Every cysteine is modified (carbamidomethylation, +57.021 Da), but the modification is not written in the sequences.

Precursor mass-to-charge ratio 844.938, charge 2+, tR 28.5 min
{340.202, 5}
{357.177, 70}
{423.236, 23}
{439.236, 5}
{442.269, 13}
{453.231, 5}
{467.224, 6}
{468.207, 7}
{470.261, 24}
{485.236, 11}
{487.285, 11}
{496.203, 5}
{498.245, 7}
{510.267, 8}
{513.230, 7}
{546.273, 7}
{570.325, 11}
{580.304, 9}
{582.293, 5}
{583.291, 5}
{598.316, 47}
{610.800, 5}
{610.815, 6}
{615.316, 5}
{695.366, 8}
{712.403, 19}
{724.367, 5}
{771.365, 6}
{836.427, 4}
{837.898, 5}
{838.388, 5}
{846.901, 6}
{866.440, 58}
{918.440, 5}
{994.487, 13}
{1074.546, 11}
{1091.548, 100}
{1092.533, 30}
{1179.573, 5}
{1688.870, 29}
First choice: LQDLQPQPGTTSFTR - 99%
Mods: none; Formula: C73H117N21O25; Calculated mass: 1687.8529 Da; Bonds covered: 8 of 14; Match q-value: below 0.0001
Peak labels:
mz,ion
423.236,y(3)
510.267,y(4)
866.440,y(8)
994.487,y(9)
1091.548,y(10)
546.273,y(10)++
724.367,y(13)++
357.177,b(3)
470.261,b(4)
598.316,b(5)
695.366,b(6)
453.231,b(4)-NH3
580.304,b(5)-H2O
442.269,a(4)
570.325,a(5)
836.427,precursor-NH3++
1688.870,precursor
485.236,internal-QDLQ

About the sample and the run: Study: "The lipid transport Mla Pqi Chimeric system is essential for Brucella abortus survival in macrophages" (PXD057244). Source organism: Brucella abortus. Conditions of this sample: material: cell lysate; extract: Strep-tag affinity pull-down of MpcA (MagStrep XT beads). Digestion: trypsin. Measured on timsTOF Pro.